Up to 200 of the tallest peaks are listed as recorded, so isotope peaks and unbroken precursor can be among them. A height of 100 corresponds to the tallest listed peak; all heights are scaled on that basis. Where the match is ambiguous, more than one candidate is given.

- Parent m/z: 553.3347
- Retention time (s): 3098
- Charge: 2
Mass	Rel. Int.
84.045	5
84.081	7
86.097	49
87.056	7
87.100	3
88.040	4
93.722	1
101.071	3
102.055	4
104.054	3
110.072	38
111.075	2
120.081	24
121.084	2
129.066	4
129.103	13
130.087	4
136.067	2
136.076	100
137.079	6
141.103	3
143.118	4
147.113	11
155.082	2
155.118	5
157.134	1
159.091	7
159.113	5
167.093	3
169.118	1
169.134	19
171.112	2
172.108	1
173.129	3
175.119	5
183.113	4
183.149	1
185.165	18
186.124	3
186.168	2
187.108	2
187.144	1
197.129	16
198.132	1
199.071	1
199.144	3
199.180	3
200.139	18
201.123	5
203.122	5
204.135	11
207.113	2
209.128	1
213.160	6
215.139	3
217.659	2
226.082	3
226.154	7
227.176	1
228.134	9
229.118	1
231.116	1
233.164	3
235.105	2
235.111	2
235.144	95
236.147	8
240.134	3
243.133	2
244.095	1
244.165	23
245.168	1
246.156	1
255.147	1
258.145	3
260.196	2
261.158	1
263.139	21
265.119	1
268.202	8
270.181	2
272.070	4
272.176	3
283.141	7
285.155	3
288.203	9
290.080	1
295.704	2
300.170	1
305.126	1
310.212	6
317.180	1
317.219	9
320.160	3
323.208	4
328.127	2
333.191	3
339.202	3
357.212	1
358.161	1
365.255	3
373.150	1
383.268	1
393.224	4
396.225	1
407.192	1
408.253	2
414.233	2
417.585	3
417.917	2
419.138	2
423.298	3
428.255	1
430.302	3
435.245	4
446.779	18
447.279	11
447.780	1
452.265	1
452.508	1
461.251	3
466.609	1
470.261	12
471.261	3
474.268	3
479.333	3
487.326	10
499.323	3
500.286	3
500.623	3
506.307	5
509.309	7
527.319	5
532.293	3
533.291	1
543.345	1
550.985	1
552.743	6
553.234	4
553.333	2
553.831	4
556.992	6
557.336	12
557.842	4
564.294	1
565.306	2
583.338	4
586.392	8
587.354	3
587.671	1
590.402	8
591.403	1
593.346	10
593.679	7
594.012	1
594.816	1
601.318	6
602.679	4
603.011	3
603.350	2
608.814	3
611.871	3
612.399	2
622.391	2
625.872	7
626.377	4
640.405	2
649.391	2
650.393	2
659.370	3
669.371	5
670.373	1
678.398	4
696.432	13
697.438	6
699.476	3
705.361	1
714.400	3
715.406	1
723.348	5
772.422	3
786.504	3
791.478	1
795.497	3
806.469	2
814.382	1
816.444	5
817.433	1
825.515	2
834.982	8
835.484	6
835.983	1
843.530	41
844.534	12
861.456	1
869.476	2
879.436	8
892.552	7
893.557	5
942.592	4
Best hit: YVGSIVGLIGK
Reliability: firm, 99%
Molecular formula: C52H88N12O14
Monoisotopic mass: 1104.6543 Da
Explained intensity: 45%
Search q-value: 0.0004
Organism: Psylliodes chrysocephalus
Neutral mass: 1104.655 Da
Residues the ladder does not order: none
What each peak is: 147.11 (y1), 204.14 (y2), 317.22 (y3), 430.30 (y4), 487.33 (y5), 244.17 (y5 2+), 586.39 (y6), 699.48 (y7), 786.50 (y8), 843.53 (y9), 942.59 (y10), 263.14 (b2), 320.16 (b3), 407.19 (b4), 129.10 (y1-H2O), 130.09 (y1-NH3), 186.12 (y2-H2O), 187.11 (y2-NH3), 825.52 (y9-H2O), 235.14 (a2), 553.33 (parent 2+), 143.12 (internal GL-CO), 171.11 (internal GL), 173.13 (internal SI-CO), 183.11 (internal SI-H2O), 185.17 (internal IV-CO), 199.18 (internal LI-CO), 201.12 (internal SI), 213.16 (internal IV), 227.18 (internal LI), 240.13 (internal GSI-H2O), 258.15 (internal GSI), 270.18 (internal IVG), 357.21 (internal VGSI), 383.27 (internal IVGL), 84.08 (immonium K-NH3), 86.10 (immonium L/I), 136.08 (immonium Y), 87.10 (immonium L/I isotope), 137.08 (immonium Y isotope), 186.17 (internal IV-CO isotope), 236.15 (a2 isotope), 844.53 (y9 isotope)
Likely also present: VSLHAGLIPGQIADLR [z=3] - 175.12 (y1), 288.20 (y2), 474.27 (y4), 565.31 (b6), 587.35 (y5), 678.40 (b7), 715.41 (y6), 791.48 (b8)

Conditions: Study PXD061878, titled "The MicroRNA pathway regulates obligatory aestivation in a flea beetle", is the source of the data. Source species: Psylliodes chrysocephalus. The proteins were cleaved with trypsin. Fragment spectra were generated by HCD and measured on Q Exactive.